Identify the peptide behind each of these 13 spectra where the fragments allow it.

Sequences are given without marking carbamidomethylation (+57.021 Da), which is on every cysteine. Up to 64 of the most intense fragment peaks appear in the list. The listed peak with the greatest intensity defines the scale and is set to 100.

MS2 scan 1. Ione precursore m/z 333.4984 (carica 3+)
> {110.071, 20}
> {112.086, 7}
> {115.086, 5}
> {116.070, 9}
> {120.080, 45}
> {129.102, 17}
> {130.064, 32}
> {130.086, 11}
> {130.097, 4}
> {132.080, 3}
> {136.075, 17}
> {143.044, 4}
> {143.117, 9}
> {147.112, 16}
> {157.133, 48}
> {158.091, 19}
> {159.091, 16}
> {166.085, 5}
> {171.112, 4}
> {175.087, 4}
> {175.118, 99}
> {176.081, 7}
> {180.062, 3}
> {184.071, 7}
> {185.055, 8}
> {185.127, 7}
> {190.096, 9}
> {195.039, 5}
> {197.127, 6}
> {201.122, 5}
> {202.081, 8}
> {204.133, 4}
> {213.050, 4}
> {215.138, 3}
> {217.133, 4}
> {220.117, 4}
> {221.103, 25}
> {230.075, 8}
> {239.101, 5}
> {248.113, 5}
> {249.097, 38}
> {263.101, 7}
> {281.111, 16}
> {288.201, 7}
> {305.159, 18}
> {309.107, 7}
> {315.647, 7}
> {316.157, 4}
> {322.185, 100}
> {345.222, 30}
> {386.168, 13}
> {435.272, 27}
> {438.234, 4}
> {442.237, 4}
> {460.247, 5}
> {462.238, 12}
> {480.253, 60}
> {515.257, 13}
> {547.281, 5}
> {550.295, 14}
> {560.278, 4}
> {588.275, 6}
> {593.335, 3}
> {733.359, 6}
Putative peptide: QHWSDGLR, probability 98%
Chemical formula: C43H63N15O13 | Calculated monoisotopic mass: 997.4730 Da | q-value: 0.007 | Stretches of unproven order: Q1-H2
Fragment ions: [(175.118, "y1"), (249.097, "b2-NH3"), (345.222, "y3"), (110.071, "H immonium"), (158.091, "y1-NH3"), (159.091, "W immonium"), (288.201, "y2"), (112.086, "R-NH3 immonium"), (733.359, "y6"), (547.281, "y5"), (248.113, "b2-H2O"), (460.247, "y4"), (442.237, "y4-H2O")]

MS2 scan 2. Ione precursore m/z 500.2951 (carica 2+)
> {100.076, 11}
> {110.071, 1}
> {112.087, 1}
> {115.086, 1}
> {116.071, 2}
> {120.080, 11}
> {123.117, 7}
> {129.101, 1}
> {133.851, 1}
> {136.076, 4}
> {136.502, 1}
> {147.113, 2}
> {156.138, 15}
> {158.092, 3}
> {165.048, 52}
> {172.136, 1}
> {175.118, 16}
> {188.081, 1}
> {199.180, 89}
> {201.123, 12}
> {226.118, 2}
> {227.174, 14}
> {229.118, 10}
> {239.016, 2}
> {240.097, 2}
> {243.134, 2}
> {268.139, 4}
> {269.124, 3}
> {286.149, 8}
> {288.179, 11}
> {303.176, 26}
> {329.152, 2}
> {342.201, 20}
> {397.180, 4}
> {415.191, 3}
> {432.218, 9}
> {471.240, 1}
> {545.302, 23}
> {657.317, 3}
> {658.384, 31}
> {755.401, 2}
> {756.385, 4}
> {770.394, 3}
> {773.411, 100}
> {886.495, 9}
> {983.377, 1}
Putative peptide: LLDEILQR, probability 95%
Chemical formula: C44H78N12O14 | Calculated monoisotopic mass: 998.5760 Da | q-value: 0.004 | Stretches of unproven order: none
Fragment ions: [(773.411, "y6"), (199.180, "a2"), (658.384, "y5"), (303.176, "y2"), (342.201, "b3"), (175.118, "y1"), (227.174, "b2"), (201.123, "LD-CO internal"), (229.118, "LD internal"), (886.495, "y7"), (286.149, "y2-NH3"), (756.385, "y6-NH3"), (158.092, "y1-NH3"), (243.134, "EI internal"), (755.401, "y6-H2O"), (112.087, "R-NH3 immonium"), (471.240, "b4")]

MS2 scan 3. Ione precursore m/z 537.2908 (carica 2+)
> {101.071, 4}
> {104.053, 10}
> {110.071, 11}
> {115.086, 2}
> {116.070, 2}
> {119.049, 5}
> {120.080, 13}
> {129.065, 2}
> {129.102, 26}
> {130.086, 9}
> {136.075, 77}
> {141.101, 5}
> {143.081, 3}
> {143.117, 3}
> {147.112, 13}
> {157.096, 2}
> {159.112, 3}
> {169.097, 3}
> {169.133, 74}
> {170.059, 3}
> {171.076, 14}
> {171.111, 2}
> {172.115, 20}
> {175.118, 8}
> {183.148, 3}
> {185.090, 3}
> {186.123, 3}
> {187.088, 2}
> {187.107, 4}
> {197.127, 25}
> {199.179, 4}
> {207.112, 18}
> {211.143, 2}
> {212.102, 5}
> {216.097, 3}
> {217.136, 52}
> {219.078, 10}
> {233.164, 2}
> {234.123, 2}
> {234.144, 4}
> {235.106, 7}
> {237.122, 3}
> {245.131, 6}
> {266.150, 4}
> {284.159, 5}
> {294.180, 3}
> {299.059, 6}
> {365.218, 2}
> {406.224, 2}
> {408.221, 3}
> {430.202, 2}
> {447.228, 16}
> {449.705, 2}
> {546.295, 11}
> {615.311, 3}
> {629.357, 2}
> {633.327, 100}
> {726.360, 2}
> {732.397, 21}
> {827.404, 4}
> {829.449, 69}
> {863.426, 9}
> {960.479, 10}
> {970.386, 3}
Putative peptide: MIPVSVSQGR, probability 95%
Chemical formula: C45H80N14O14S | Calculated monoisotopic mass: 1072.5699 Da | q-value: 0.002 | Stretches of unproven order: M1-I2, S7-G9
Fragment ions: [(633.327, "y6"), (829.449, "y8"), (217.136, "a2"), (732.397, "y7"), (447.228, "y4"), (546.295, "y5"), (104.053, "M immonium"), (175.118, "y1"), (245.131, "b2"), (284.159, "PVS internal"), (101.071, "Q immonium"), (266.150, "PVS-H2O internal"), (406.224, "y8-H2O^2+"), (430.202, "y4-NH3")]

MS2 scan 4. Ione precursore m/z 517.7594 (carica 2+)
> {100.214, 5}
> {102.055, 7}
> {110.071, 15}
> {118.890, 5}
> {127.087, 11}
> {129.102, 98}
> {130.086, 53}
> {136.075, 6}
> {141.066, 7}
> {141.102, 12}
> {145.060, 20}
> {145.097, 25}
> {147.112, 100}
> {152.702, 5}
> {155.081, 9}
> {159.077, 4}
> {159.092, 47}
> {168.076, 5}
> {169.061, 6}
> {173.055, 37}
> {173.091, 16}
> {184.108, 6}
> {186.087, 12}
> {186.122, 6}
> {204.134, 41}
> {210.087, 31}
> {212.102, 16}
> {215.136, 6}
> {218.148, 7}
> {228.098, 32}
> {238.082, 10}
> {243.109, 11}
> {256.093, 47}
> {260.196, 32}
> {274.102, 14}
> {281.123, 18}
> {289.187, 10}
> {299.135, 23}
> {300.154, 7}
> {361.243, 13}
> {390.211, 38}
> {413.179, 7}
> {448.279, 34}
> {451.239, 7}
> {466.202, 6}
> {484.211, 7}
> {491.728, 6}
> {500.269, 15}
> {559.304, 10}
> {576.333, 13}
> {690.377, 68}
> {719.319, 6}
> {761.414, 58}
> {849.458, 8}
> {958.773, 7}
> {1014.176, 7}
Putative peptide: DGTANQSTIK, probability 60%; else DGTANQSTLK, probability 40%
The sequence fits with Ile and with Leu.
Fragment ions, taking the likeliest candidate: [(147.112, "y1"), (129.102, "y1-H2O"), (690.377, "y6"), (761.414, "y7"), (130.086, "y1-NH3"), (256.093, "b3-H2O"), (173.055, "b2"), (448.279, "y4"), (260.196, "y2"), (145.097, "TA-CO internal"), (145.060, "a2"), (173.091, "TA internal"), (274.102, "b3"), (576.333, "y5"), (361.243, "y3"), (186.087, "AN internal"), (243.109, "NQ internal"), (559.304, "y5-NH3"), (155.081, "TA-H2O internal"), (451.239, "y9-H2O^2+"), (141.066, "GT-H2O internal"), (215.136, "TI internal"), (159.077, "GT internal")]

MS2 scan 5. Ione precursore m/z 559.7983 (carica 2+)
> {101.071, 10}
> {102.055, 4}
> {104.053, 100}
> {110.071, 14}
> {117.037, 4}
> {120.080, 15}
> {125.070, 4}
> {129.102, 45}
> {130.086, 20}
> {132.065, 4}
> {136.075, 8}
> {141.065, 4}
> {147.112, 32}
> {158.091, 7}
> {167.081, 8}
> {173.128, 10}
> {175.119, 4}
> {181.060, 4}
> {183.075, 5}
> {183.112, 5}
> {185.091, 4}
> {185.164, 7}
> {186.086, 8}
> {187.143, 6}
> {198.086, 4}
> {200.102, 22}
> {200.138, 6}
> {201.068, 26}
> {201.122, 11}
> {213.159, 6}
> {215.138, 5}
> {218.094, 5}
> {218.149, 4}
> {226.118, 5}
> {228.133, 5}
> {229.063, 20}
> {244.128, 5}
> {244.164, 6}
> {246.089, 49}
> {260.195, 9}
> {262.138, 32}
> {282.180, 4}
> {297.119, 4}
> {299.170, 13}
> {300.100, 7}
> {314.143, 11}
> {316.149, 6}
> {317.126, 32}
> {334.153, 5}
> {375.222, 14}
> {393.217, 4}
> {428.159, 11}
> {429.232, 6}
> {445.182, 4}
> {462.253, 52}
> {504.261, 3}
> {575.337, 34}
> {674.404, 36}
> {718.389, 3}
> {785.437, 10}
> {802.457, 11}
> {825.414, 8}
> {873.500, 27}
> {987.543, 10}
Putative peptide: MNAQVISLDK, probability 99%
Chemical formula: C47H83N13O16S | Calculated monoisotopic mass: 1117.5801 Da | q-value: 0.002 | Stretches of unproven order: none
Fragment ions: [(104.053, "M immonium"), (462.253, "y4"), (246.089, "b2"), (129.102, "y1-H2O"), (674.404, "y6"), (575.337, "y5"), (262.138, "y2"), (147.112, "y1"), (317.126, "b3"), (873.500, "y8"), (200.102, "AQ internal"), (130.086, "y1-NH3"), (229.063, "b2-NH3"), (375.222, "y3"), (299.170, "AQV internal"), (314.143, "NAQ internal"), (201.122, "IS internal"), (802.457, "y7"), (428.159, "b4-NH3"), (785.437, "y7-NH3"), (987.543, "y9"), (173.128, "IS-CO internal"), (101.071, "Q immonium"), (186.086, "NA internal"), (158.091, "NA-CO internal"), (300.100, "b3-NH3"), (185.164, "VI-CO internal"), (316.149, "SLD internal"), (200.138, "QV-CO internal"), (429.232, "ISLD internal"), (213.159, "VI internal"), (228.133, "QV internal"), (183.112, "IS-H2O internal"), (244.128, "y2-H2O"), (218.094, "a2"), (445.182, "b4")]

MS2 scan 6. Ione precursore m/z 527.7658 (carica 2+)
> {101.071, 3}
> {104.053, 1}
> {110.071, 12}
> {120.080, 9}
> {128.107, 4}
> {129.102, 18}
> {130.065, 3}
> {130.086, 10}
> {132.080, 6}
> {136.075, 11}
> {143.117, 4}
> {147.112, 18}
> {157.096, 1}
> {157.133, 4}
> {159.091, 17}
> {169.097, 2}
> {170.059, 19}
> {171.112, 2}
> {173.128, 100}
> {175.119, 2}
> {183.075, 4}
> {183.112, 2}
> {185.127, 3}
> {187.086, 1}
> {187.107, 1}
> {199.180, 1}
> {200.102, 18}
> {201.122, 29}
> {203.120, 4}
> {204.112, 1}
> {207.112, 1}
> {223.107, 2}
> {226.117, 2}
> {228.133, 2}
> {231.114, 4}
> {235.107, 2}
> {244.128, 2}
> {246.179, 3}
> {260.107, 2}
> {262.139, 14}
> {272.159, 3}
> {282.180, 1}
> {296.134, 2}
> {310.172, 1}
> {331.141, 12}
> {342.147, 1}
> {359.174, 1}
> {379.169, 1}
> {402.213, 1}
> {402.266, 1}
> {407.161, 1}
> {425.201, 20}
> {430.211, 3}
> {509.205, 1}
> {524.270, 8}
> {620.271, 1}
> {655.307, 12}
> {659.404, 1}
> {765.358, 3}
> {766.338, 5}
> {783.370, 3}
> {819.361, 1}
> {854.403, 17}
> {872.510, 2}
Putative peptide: SLAQMVYDK, probability 99%
Chemical formula: C46H75N11O15S | Calculated monoisotopic mass: 1053.5165 Da | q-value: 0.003 | Stretches of unproven order: S1-L2
Fragment ions: [(173.128, "a2"), (201.122, "b2"), (425.201, "y3"), (200.102, "AQ internal"), (147.112, "y1"), (129.102, "y1-H2O"), (854.403, "y7"), (262.139, "y2"), (331.141, "AQM internal"), (655.307, "y5"), (136.075, "Y immonium"), (130.086, "y1-NH3"), (524.270, "y4"), (766.338, "y6-NH3"), (203.120, "MV-CO internal"), (157.133, "LA-CO internal"), (231.114, "MV internal"), (101.071, "Q immonium"), (430.211, "AQMV internal"), (185.127, "LA internal"), (765.358, "y6-H2O"), (272.159, "b3"), (783.370, "y6"), (244.128, "y2-H2O"), (260.107, "QM internal"), (183.112, "b2-H2O"), (509.205, "MVYD internal"), (359.174, "QMV internal"), (104.053, "M immonium")]

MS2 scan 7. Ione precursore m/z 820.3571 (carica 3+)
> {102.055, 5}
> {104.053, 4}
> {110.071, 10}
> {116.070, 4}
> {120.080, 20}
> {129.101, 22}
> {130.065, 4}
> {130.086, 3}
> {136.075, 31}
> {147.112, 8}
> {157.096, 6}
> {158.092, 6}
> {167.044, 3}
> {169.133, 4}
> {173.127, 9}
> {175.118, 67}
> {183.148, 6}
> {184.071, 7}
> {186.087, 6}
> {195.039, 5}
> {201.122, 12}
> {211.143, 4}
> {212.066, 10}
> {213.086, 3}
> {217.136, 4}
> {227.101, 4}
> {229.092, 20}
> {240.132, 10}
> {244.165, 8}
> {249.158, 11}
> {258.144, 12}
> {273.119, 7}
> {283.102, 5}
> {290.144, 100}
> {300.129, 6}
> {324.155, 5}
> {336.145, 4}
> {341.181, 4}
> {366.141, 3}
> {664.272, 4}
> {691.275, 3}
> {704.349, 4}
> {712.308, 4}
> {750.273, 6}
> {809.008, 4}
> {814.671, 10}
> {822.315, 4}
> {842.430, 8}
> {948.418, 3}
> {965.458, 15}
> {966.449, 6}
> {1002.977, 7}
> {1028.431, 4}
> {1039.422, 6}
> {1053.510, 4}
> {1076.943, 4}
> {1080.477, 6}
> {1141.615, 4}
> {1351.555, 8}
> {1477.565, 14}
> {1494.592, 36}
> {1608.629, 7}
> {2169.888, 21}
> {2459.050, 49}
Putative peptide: unassigned

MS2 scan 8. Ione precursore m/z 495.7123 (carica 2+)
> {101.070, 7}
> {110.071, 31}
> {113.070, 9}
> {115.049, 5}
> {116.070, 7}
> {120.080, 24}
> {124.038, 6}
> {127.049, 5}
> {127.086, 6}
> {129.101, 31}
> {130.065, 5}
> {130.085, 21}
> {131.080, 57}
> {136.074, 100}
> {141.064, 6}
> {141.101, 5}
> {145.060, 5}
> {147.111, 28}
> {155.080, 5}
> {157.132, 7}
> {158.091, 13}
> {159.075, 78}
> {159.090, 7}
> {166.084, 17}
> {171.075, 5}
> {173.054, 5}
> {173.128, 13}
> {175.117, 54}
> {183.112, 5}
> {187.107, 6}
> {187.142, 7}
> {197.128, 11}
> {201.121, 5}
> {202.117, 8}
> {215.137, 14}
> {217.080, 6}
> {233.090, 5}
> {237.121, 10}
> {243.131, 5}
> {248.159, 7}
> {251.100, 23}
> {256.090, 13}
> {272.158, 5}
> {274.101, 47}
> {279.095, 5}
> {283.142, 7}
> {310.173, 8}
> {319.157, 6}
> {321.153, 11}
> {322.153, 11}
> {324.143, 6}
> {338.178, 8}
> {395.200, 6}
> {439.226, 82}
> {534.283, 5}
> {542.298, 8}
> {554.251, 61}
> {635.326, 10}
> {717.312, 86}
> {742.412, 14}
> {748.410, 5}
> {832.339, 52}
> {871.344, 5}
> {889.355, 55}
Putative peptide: TGDYDTYR, probability 99%
Chemical formula: C42H59N11O17 | Calculated monoisotopic mass: 989.4090 Da | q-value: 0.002 | Stretches of unproven order: none
Fragment ions: [(136.074, "Y immonium"), (717.312, "y5"), (439.226, "y3"), (159.075, "b2"), (554.251, "y4"), (131.080, "a2"), (889.355, "y7"), (175.117, "y1"), (832.339, "y6"), (274.101, "b3"), (251.100, "DY-CO internal"), (158.091, "y1-NH3"), (256.090, "b3-H2O"), (321.153, "y2-NH3"), (338.178, "y2"), (217.080, "DT internal"), (141.064, "b2-H2O"), (173.054, "GD internal"), (279.095, "DY internal"), (871.344, "y7-H2O"), (145.060, "GD-CO internal")]

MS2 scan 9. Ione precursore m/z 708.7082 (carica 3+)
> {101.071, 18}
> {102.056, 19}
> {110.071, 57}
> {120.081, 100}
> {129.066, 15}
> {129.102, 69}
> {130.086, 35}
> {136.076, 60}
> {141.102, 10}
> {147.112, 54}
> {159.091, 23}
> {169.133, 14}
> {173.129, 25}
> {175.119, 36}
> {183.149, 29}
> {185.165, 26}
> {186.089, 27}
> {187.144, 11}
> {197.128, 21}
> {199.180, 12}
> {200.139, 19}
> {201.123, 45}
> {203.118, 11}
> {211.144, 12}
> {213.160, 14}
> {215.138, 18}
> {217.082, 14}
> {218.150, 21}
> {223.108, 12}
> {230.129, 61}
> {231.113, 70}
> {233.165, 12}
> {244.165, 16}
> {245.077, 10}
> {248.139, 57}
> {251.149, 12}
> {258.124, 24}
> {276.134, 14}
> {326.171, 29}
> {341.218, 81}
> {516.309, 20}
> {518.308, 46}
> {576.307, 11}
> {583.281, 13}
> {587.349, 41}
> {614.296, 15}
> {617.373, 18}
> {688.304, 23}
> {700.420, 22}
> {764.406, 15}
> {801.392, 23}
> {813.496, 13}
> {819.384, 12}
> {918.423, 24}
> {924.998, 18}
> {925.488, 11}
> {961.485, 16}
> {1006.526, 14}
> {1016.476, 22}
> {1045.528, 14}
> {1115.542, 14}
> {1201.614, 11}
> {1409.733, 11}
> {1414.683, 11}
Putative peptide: unknown

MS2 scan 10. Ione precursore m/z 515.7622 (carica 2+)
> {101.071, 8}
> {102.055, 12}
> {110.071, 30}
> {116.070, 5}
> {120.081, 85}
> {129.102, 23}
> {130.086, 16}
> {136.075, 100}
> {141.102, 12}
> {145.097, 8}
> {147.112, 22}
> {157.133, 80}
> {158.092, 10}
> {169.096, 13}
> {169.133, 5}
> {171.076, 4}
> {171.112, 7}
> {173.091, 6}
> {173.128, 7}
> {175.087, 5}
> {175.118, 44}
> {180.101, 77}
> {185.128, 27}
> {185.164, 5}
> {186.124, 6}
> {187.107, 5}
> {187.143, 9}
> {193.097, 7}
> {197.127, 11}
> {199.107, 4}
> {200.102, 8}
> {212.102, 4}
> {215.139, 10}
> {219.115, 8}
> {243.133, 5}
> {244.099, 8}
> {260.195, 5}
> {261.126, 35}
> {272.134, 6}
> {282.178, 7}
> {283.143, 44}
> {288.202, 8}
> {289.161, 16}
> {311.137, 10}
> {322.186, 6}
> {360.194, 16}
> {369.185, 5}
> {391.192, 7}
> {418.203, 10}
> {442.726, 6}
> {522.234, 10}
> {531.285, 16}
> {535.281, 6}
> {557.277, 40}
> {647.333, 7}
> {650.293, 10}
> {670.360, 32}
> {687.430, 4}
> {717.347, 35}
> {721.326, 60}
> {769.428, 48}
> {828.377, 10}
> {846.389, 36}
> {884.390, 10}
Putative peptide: ALEGELENR, probability 95%
Chemical formula: C42H71N13O17 | Calculated monoisotopic mass: 1029.5091 Da | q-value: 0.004 | Stretches of unproven order: A1-L2, G4-E5
Fragment ions: [(157.133, "a2"), (175.118, "y1"), (846.389, "y7"), (717.347, "y6"), (185.128, "b2"), (531.285, "y4"), (289.161, "y2"), (102.055, "E immonium"), (158.092, "y1-NH3"), (418.203, "y3"), (828.377, "y7-H2O"), (272.134, "y2-NH3")]

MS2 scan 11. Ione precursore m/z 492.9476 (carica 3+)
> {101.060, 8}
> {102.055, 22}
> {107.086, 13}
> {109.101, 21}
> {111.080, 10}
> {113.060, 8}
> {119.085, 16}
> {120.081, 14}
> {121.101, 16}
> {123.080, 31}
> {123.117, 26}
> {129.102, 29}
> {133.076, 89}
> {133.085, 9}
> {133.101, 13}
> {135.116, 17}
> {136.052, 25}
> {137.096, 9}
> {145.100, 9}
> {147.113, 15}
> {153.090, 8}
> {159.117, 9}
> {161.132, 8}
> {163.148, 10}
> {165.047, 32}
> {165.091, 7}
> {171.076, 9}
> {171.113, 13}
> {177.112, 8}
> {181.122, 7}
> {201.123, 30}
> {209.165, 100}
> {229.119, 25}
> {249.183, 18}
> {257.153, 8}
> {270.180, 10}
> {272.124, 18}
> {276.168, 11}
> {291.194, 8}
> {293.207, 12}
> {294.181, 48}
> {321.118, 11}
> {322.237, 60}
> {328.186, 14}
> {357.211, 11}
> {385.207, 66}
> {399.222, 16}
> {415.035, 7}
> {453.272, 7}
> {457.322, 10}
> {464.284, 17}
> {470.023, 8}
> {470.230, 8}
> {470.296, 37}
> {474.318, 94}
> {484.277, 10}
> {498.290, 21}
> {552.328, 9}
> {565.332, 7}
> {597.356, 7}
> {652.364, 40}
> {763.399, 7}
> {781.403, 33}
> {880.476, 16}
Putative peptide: no peptide assigned

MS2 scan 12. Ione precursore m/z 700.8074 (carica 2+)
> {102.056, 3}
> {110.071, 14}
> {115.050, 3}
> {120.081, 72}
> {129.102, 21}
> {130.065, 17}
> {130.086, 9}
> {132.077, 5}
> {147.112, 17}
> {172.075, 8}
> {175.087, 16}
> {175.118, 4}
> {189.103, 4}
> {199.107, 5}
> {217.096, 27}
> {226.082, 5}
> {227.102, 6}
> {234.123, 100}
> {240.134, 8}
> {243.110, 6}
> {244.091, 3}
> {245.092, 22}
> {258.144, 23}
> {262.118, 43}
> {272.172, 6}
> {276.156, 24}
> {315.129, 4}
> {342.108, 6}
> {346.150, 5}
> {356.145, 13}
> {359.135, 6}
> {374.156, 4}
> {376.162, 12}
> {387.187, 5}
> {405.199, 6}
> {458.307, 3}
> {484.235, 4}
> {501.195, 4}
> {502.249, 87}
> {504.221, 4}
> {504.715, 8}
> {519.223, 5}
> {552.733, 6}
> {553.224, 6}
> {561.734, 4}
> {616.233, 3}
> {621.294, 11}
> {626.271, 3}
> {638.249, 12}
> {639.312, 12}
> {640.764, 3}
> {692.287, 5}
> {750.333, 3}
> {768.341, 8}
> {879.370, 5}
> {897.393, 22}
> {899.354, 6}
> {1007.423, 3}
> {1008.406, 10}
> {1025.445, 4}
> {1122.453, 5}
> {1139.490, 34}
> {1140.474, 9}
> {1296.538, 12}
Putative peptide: not identified

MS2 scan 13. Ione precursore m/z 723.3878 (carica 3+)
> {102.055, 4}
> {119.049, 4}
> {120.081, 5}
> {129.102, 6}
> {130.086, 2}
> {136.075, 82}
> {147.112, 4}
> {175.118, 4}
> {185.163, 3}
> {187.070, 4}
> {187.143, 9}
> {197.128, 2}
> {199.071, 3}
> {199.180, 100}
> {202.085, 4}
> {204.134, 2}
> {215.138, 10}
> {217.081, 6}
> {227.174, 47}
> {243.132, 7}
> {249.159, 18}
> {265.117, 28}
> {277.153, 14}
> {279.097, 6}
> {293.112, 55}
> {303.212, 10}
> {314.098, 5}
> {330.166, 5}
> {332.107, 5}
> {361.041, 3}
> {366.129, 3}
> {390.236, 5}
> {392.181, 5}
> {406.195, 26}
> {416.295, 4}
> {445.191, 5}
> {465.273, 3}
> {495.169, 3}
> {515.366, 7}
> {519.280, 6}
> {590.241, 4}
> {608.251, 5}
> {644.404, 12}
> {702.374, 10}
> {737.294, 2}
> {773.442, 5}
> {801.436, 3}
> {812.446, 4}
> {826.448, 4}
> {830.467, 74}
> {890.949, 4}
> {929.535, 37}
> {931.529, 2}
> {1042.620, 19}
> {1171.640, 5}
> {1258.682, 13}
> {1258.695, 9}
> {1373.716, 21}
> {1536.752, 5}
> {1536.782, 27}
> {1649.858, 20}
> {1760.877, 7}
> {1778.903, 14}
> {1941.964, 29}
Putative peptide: not identified

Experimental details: Protease used: trypsin. Mass spectrometer: Q Exactive. Fragment peaks have been charge-reduced to 1+ wherever their charge could be determined.